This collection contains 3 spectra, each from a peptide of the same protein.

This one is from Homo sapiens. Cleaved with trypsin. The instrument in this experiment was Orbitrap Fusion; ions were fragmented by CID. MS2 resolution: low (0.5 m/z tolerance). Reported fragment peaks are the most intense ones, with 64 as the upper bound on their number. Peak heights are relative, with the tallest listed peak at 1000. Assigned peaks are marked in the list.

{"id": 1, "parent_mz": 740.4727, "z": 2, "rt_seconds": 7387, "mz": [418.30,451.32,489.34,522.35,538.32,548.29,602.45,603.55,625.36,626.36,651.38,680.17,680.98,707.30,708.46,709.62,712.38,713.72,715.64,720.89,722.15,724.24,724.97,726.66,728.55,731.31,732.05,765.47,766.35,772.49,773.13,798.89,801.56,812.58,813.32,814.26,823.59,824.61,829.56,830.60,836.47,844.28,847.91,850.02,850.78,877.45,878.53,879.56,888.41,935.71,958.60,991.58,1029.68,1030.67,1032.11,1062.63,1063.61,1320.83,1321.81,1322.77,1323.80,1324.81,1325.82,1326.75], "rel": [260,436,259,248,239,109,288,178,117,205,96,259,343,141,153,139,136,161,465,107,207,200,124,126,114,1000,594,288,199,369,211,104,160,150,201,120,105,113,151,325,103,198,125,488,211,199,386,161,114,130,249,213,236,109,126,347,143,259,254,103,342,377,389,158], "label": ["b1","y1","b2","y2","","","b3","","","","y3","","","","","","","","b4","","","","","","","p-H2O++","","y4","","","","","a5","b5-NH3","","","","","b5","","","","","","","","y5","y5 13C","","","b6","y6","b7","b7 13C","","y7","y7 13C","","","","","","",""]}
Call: (tmtpro)-LALLNEAK(tmtpro) (prob. 99%)

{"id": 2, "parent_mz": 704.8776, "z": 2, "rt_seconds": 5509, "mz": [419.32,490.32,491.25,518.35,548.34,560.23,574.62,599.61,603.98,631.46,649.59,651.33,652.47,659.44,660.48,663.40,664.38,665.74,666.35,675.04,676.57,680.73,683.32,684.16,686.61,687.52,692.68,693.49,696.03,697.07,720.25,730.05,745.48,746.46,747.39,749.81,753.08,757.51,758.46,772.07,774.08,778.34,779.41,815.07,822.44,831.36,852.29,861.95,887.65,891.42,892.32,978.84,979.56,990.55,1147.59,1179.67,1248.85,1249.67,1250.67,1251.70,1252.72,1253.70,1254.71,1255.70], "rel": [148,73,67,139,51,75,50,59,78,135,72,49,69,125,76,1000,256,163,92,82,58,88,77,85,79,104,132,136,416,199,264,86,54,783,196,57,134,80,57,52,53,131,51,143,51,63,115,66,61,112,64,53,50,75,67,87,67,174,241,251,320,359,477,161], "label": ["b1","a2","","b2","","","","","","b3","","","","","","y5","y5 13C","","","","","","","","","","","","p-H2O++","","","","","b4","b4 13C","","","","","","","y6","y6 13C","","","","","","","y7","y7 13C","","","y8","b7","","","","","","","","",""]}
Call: (tmtpro)-NVIDC(cam)QLSR (prob. 95%)

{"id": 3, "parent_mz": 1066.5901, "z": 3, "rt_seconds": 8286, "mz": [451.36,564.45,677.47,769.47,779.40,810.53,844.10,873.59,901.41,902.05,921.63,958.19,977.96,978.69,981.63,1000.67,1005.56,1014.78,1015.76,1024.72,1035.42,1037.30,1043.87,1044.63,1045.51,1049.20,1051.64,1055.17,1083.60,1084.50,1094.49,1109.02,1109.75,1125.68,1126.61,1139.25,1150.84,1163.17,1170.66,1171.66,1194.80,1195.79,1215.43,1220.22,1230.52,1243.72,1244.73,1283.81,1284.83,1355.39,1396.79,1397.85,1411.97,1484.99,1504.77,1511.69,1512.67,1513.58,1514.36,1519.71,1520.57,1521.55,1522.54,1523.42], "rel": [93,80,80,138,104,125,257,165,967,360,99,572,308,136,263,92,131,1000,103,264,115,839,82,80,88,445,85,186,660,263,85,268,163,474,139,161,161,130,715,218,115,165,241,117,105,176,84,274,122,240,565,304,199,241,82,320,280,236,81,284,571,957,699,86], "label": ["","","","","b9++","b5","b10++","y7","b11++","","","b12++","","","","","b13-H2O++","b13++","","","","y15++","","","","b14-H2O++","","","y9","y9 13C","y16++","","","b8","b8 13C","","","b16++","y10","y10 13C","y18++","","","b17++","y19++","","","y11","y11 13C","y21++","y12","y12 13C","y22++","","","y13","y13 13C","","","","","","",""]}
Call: (tmtpro)-ALSYASLDK(tmtpro)EDLLSPINQNTLQR (prob. 99%)

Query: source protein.
Rapamycin-insensitive companion of mTOR (RICTOR, Q6R327).